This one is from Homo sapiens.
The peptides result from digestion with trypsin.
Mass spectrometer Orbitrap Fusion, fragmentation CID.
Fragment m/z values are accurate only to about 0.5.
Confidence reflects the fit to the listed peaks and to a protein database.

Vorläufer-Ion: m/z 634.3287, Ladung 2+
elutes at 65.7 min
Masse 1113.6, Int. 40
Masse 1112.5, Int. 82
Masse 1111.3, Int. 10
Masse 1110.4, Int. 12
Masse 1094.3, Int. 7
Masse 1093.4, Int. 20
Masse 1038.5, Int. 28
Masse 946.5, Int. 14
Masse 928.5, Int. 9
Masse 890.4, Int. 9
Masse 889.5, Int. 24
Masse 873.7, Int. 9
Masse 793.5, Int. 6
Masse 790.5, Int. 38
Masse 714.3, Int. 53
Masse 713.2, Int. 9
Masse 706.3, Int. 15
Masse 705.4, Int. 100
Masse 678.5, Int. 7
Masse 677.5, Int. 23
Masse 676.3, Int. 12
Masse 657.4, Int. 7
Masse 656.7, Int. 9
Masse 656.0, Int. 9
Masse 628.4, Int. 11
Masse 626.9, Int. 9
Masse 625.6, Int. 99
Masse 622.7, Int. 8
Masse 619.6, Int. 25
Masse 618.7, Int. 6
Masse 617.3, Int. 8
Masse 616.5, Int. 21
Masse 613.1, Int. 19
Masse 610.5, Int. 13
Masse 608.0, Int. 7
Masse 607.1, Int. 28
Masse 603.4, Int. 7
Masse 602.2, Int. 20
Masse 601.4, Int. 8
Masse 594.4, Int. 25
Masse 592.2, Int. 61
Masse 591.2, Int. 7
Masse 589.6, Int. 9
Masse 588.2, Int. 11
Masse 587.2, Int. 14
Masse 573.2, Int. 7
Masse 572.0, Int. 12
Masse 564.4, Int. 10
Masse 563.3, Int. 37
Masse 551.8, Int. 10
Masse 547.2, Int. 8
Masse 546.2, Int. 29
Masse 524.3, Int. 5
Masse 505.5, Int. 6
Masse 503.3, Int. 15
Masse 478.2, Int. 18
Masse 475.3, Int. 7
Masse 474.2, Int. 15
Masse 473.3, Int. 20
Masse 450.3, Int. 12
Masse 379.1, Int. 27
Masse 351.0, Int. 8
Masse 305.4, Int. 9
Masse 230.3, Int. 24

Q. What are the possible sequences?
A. (+229.16)-C(+45.99)VNLPGSFR
P(correct): 0.99

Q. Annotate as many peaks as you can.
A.
705.4 b4
625.6 prec-H2O(2+)
592.2 b3
790.5 y7
563.3 y5
546.2 y5-NH3
379.1 b1
889.5 y8
1093.4 b8
478.2 b2
706.3 b4 iso1
946.5 b7
676.3 y6
450.3 a2
564.4 y5 iso1
890.4 y8 iso1
928.5 b7-H2O
547.2 y5-NH3 iso1
351.0 a1
1094.3 b8 iso1